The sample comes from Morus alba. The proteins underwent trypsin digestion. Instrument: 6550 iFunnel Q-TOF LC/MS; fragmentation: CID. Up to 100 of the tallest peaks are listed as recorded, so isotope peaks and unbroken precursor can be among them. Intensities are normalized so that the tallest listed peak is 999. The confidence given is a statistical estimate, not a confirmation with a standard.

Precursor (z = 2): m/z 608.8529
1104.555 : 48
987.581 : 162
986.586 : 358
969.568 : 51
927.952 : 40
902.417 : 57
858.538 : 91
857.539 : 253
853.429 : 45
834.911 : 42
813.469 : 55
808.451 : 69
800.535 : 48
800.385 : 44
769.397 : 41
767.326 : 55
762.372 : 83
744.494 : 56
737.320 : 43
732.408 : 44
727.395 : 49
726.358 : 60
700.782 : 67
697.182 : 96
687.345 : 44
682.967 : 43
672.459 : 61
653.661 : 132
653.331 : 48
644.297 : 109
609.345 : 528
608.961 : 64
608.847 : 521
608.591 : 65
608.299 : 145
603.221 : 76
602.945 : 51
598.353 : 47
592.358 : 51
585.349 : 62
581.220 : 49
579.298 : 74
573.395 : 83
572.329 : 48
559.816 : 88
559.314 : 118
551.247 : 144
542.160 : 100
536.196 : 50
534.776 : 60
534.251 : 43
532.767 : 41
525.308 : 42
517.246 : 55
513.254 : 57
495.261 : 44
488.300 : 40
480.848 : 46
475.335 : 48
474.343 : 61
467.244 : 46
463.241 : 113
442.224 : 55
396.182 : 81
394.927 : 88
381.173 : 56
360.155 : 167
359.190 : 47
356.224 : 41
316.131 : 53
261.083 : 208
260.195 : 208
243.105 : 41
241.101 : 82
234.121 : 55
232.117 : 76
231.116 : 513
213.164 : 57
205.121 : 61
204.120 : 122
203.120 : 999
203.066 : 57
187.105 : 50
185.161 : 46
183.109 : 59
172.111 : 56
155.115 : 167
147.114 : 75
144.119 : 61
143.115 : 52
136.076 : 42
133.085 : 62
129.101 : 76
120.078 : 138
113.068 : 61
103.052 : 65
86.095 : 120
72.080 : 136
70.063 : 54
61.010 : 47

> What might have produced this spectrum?
VMEGGAVVLTLK [high]

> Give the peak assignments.
- 72.080: imm(V)
- 86.095: imm(L/I)
- 129.101: y1-H2O
- 147.114: y1
- 203.120: a2
- 231.116: b2
- 232.117: b2 isotope
- 260.195: y2
- 360.155: b3
- 559.314: y11++
- 559.816: y11++ isotope
- 573.395: y5
- 608.847: prec++
- 609.345: prec++ isotope
- 644.297: b7
- 672.459: y6
- 800.535: y8
- 857.539: y9
- 858.538: y9 isotope
- 969.568: y10-NH3
- 986.586: y10

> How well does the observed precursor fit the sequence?
A theoretical m/z of 608.8521 puts the error at +1.3 ppm.

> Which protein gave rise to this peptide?
SART-1 family protein DOT2 (L484_015280, W9RQZ6, Morus notabilis), residues 372 to 383.